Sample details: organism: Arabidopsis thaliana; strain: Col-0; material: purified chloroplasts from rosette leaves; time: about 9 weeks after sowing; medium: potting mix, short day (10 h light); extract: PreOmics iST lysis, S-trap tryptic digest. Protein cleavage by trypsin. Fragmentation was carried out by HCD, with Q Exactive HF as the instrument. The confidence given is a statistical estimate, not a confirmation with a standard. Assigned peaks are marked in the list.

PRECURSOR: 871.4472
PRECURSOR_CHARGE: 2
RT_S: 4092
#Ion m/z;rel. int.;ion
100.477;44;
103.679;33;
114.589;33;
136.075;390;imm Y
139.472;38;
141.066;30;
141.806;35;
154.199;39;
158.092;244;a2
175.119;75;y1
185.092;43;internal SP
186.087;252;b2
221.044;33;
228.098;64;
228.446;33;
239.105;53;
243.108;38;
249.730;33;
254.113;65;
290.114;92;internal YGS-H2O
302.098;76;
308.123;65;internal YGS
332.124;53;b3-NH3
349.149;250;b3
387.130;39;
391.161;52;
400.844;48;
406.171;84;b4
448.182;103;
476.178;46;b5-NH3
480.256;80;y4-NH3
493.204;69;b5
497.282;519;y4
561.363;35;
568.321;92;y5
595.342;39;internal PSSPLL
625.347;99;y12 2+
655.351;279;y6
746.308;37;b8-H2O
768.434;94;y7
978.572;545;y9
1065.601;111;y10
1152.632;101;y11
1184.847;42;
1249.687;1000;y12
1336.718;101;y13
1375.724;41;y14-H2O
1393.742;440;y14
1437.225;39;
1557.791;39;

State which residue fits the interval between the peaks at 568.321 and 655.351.
The gap amounts to 87.030; the matching residue is serine (S) at residue mass 87.032.

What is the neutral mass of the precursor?
(m/z − 1.00728) × 2 = 1740.880 Da.

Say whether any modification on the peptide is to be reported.
No, none.

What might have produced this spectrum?
- NAYGSPSSPLLSAPPQR [99%]

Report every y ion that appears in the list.
y1, y4, y5, y6, y7, y9, y10, y11, y12, y13 and y14.

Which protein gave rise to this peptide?
Thylakoid lumenal protein TL20.3, chloroplastic (TL20.3, Q8H1Q1, Arabidopsis thaliana), residues 246 to 262 (other genes whose proteins hold it: 3).

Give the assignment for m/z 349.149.
m/z 349.149 is assigned as b3, that is, the first 3 residues (NAY), charge 1+.

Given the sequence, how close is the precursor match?
Calc. m/z 871.4470, error +0.2 ppm.